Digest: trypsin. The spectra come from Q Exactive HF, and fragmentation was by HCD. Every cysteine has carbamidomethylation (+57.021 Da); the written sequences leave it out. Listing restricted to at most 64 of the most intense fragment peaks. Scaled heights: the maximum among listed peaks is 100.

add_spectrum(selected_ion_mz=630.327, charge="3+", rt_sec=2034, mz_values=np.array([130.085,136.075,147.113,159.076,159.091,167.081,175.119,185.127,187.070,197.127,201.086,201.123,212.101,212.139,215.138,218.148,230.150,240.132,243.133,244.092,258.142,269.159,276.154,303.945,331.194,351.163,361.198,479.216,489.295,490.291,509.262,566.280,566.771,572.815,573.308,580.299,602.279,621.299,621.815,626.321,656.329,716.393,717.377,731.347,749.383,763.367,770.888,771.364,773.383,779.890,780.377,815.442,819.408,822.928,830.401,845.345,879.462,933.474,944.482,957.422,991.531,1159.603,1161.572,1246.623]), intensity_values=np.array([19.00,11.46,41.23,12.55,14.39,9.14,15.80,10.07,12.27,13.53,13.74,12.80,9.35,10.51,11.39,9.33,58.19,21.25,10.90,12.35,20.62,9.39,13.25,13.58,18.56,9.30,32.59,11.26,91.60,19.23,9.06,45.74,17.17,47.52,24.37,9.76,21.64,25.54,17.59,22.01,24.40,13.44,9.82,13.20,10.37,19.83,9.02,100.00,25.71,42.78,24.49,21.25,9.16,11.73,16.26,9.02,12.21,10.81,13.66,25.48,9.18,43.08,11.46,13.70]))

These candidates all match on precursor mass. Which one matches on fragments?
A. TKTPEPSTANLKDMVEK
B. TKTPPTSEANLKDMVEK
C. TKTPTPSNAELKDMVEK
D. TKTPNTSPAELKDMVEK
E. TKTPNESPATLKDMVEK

D, peptide TKTPNTSPAELKDMVEK.

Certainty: 99%
Fragment matches:
130.085,y1-NH3
147.113,y1
212.139,b2-H2O
230.150,b2
258.142,y2-H2O
276.154,y2
331.194,b3
580.299,y10 2+
621.299,y5
626.321,b6-NH3
749.383,y6
770.888,y14-H2O 2+
771.364,y14-NH3 2+
779.890,y14 2+
830.401,y15 2+
991.531,y8
1159.603,y10
1246.623,y11